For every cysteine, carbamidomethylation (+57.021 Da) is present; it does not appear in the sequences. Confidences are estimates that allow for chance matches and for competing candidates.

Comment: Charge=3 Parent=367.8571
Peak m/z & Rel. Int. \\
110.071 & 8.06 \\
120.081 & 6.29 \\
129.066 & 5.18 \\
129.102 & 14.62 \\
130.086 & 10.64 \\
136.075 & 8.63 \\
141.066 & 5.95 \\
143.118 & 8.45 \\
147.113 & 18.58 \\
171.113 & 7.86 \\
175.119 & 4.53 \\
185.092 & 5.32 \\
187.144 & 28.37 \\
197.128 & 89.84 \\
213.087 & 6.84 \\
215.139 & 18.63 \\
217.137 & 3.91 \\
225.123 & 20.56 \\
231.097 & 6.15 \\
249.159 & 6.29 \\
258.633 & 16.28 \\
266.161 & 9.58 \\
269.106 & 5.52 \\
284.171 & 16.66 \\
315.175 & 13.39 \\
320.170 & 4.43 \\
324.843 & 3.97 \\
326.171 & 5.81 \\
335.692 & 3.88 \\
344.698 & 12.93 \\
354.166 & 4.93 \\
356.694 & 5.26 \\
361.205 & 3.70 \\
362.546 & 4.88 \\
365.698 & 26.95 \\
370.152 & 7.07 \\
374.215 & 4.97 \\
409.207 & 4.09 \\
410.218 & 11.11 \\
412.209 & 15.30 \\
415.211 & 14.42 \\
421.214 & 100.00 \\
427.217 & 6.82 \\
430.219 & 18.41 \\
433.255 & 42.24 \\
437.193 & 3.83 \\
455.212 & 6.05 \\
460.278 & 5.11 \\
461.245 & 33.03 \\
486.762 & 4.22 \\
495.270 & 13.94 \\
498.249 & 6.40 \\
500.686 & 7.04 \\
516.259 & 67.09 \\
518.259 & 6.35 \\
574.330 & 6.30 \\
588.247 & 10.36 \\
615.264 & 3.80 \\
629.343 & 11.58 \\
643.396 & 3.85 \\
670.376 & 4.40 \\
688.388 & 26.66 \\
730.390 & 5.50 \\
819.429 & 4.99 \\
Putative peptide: ELETITMHK, very strong
Share of listed intensity explained: 51%
Bond coverage: 8 of 8
From protein: UDP-glucose:glycoprotein glucosyltransferase 1 (UGGT1, Q9NYU2)
Location: 650-658
Species: Homo sapiens
Residues the ladder does not order: none
Fragment ions: y7-H2O²⁺ 421.214; y4 516.259; y6²⁺ 365.698; b2-H2O 225.123; a2 215.139; y1 147.113; y7²⁺ 430.219; y2 284.171; y4²⁺ 258.633; y1-H2O 129.102; y3 415.211; y5²⁺ 315.175; y5 629.343; y1-NH3 130.086; y2-H2O 266.161; Imm-H 110.071; int(TMH) 370.152; int(ET-H2O) 213.087; y4-H2O 498.249; int(ET) 231.097; b4-H2O 455.212; int(MH) 269.106; y6 730.390; y6-H2O²⁺ 356.694; b3-H2O 354.166; y8²⁺ 486.762; y8³⁺ 324.843

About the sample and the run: Sample species: Homo sapiens. Precursors were fragmented using HCD.